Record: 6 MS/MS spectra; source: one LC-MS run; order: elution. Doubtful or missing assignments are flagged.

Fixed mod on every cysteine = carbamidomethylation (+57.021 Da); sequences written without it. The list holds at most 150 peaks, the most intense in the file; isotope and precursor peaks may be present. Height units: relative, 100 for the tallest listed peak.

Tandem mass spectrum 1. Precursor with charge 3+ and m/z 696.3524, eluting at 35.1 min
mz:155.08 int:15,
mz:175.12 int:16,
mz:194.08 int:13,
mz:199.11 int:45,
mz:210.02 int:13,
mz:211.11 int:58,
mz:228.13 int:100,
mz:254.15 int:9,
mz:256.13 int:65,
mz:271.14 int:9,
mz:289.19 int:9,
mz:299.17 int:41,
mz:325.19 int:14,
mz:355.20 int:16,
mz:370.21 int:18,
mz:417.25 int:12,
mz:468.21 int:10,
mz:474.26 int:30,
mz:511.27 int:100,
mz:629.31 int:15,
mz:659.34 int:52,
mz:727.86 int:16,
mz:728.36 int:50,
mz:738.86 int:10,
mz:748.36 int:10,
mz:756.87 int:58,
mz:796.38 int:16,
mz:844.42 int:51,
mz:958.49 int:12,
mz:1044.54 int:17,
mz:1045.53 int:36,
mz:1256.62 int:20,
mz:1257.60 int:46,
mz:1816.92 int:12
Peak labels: no assignments
Suggested sequence: unknown

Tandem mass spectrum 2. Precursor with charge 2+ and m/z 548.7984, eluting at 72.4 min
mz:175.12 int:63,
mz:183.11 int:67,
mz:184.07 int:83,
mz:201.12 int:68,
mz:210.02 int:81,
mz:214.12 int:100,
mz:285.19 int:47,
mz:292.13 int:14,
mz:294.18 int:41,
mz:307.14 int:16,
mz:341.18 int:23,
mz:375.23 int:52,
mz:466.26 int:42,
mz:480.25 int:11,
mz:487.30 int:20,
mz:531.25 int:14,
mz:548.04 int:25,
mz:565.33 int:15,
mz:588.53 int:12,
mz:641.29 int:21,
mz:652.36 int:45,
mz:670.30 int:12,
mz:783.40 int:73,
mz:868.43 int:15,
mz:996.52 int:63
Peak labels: no assignments
Suggested sequence: unidentified

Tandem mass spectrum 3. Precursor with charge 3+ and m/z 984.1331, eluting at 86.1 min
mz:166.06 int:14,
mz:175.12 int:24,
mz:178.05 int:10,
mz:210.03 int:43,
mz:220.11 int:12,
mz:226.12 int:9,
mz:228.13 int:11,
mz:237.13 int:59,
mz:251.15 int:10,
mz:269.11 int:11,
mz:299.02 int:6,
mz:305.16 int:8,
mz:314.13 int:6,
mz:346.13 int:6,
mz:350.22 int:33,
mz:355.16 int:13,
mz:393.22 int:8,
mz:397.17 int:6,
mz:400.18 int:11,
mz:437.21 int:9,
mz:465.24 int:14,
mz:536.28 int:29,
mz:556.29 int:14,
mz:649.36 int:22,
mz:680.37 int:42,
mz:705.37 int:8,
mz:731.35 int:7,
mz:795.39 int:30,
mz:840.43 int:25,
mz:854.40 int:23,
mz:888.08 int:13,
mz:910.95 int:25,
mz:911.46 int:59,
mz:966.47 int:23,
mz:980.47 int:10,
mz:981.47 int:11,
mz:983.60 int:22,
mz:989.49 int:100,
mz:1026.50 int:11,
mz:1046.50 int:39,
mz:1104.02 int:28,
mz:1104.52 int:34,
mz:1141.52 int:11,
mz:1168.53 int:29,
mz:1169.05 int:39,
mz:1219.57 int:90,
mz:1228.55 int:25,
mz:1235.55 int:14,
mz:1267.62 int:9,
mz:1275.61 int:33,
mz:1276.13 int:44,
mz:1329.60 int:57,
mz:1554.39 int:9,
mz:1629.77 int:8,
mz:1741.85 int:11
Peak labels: no assignments
Suggested sequence: not identified

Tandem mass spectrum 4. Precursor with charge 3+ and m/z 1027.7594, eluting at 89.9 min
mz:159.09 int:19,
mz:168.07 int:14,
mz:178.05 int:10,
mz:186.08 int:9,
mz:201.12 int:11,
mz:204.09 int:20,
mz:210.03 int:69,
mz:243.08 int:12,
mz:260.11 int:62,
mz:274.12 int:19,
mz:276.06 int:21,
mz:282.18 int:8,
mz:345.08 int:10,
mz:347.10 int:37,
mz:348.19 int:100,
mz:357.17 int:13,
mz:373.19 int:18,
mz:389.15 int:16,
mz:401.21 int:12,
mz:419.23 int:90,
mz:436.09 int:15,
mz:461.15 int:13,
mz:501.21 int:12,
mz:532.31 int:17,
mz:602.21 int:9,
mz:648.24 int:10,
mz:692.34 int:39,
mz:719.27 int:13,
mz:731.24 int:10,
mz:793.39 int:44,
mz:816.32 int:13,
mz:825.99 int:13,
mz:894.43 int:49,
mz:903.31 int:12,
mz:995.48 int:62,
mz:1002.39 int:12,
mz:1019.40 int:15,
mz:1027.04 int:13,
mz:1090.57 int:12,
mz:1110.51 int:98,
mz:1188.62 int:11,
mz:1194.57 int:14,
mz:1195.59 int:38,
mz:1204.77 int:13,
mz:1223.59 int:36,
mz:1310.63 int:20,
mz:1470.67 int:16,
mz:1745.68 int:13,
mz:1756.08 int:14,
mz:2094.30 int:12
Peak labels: no assignments
Suggested sequence: no peptide assigned

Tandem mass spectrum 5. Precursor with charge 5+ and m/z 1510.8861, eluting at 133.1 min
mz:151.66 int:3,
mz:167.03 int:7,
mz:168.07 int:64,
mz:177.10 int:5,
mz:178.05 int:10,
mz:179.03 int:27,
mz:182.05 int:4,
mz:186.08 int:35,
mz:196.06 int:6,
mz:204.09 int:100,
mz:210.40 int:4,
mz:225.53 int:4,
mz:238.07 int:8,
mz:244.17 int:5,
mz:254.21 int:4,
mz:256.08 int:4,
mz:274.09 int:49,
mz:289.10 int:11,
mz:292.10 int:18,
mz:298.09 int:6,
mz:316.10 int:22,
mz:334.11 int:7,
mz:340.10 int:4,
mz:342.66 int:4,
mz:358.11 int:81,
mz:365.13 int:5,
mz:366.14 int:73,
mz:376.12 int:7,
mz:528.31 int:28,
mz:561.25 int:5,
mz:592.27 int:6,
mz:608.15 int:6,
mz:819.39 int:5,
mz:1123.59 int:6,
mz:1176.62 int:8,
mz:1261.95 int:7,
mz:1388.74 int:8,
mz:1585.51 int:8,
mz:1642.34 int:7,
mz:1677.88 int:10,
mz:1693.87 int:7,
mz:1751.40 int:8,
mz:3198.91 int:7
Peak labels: no assignments
Suggested sequence: not identified

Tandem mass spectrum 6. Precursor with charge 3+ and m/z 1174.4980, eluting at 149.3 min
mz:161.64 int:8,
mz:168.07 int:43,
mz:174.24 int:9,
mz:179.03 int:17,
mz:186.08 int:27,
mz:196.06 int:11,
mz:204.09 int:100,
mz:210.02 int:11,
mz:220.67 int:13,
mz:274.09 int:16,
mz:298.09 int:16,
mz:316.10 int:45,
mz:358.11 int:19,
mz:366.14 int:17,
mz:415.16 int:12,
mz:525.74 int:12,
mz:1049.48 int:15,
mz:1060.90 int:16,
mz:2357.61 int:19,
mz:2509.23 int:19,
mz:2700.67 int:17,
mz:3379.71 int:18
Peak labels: no assignments
Suggested sequence: no reliable match

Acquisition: Material from Salmo salar was analysed. Atlantic salmon were fed a fishmeal control diet or diets with soybean meal and/or Candida utilis yeast to study distal intestine responses and plasma proteome changes. Plasma from four fish per diet (fishmeal, soybean meal, soybean meal plus 200 g/kg C. utilis, fishmeal plus 200 g/kg C. utilis) was sampled after 30 days of feeding and analysed by label-free proteomics. Sample conditions: material: blood plasma. The peptides come from proteins digested with trypsin. The mass spectrometer was Q Exactive.